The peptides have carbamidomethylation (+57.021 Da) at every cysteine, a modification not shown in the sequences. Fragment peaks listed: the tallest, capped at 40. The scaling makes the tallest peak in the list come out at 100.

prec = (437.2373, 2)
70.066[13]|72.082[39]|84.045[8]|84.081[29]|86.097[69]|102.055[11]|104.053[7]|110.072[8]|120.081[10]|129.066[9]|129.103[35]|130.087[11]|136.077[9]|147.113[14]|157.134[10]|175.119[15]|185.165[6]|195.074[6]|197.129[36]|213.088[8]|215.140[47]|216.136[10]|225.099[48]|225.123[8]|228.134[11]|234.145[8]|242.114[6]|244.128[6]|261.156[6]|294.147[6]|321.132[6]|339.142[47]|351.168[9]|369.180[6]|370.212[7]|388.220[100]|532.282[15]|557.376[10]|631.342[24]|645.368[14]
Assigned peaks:
y1	147.113
y2	234.145
y4	388.220
y7	631.342
y1-H2O	129.103
y1-NH3	130.087
y2-H2O	216.136
y4-H2O	370.212
b2-H2O	225.123
b4-H2O	369.180
a1	102.055
a2	215.140
VP internal	197.129
PGS internal	242.114
SGV internal	244.128
imm P	70.066
imm V	72.082
imm E-H2O	84.045
imm K-NH3	84.081
imm L/I	86.097
Match: EISGVPGSK
Reliability: very strong
Calculated mass: 872.4603 Da
Precursor mass error: -0.3 ppm
Cleavages seen: 4 of 8
From protein: AMP-activated protein kinase glycogen-binding domain-containing protein (SMACR_07073, A0A8S8ZLW7)
Protein's organism: Sordaria macrospora
Precursor neutral mass: 872.460 Da
Residues the ladder does not order: E1-I2, S3-V5, P6-G7

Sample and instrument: The sample was taken from Sordaria macrospora. Experimental condition: material: mycelium; medium: Sordaria Westergaard's medium with 50 nM biotin and 40 mg/L arginine; time: 4 days growth; treatment: biotin boost 10 µM, 30 min; extract: biotin affinity purification (Strep-Tactin). Proteolysis: trypsin. Measured on Q Exactive HF. These are deconvoluted peaks, so an ion of higher charge, the precursor included, can appear at its 1+ m/z.